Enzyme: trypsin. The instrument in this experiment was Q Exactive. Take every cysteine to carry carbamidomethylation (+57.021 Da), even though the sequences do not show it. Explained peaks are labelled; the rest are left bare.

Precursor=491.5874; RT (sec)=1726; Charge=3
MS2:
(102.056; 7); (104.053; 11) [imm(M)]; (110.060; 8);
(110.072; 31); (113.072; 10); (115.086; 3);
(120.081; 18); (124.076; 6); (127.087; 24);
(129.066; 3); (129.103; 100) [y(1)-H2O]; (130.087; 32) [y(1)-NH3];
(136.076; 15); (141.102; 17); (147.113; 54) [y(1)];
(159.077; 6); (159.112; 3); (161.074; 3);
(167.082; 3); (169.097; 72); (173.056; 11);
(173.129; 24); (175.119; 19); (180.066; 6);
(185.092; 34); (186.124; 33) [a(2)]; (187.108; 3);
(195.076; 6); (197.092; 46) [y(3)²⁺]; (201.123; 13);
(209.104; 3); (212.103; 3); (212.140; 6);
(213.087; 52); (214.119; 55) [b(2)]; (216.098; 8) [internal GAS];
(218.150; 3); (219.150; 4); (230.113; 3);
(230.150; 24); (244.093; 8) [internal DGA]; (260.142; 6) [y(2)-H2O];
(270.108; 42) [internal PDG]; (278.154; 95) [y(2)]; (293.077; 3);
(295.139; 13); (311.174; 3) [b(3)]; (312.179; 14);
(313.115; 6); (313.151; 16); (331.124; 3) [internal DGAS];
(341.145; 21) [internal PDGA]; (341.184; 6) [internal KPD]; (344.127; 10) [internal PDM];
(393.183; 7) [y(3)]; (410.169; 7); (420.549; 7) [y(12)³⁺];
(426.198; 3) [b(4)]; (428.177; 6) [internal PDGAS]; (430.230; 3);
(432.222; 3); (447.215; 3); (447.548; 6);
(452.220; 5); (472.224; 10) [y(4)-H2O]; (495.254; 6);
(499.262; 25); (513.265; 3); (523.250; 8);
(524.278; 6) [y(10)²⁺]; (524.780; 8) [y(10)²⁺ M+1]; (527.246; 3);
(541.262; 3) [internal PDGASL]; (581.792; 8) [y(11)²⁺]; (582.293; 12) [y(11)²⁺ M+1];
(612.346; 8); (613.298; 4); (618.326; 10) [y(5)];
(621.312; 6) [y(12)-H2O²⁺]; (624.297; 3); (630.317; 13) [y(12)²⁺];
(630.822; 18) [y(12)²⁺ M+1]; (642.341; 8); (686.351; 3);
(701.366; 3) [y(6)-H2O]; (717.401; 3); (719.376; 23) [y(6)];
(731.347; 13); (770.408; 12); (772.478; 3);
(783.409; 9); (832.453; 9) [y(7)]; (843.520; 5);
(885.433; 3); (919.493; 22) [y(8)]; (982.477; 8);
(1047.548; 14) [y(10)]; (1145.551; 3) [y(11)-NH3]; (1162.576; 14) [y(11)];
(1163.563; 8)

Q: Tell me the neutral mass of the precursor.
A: A neutral mass of 1471.740 Da follows from (m/z − 1.00728) × 3.

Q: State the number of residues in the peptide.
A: It contains 14 residues.

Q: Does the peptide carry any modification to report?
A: No reportable modification.

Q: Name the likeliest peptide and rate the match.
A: VNPDGASLTKPDMK
Estimated probability: 0.99